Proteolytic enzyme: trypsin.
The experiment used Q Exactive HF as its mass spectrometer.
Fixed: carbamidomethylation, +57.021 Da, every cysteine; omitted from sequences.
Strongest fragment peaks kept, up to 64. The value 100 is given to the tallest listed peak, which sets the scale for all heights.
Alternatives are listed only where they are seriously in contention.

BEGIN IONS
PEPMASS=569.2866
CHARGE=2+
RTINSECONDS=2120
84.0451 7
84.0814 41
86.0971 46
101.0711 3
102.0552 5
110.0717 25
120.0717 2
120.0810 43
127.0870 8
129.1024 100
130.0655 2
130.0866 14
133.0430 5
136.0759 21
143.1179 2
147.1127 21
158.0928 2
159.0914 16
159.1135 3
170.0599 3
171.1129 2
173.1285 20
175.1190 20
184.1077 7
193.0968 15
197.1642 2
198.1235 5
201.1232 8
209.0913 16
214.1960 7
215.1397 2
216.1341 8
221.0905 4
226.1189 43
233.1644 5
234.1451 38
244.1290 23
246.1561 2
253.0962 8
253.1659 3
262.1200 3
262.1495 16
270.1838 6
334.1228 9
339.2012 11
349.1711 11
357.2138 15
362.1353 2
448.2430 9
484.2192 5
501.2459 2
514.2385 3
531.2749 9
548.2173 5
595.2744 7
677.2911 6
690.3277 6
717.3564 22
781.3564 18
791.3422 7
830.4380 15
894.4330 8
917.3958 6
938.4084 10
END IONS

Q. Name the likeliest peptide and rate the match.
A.
1. DKIWM[+15.9949]VDSK - 0.99

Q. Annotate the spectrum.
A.
84.08	imm(K-NH3)
86.10	imm(L/I)
129.10	y1-H2O
130.09	y1-NH3
147.11	y1
159.09	imm(W)
216.13	a2
226.12	b2-H2O
234.15	y2
244.13	b2
339.20	b3-H2O
349.17	y3
357.21	b3
362.14	internal-M[+15.9949]VD
448.24	y4
531.27	y5-CH4SO
548.22	internal-WM[+15.9949]VD
595.27	y5
690.33	b5
717.36	y6-CH4SO
781.36	y6
830.44	y7-CH4SO
894.43	y7

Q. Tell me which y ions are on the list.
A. y1, y2, y3, y4, y5, y6 and y7.

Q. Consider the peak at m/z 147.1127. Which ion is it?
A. The ion at m/z 147.1127 is y1, corresponding to the last residue (K), charge 1+.

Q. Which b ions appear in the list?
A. b2, b3 and b5.

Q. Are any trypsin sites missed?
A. Count: 1. Location: after K2.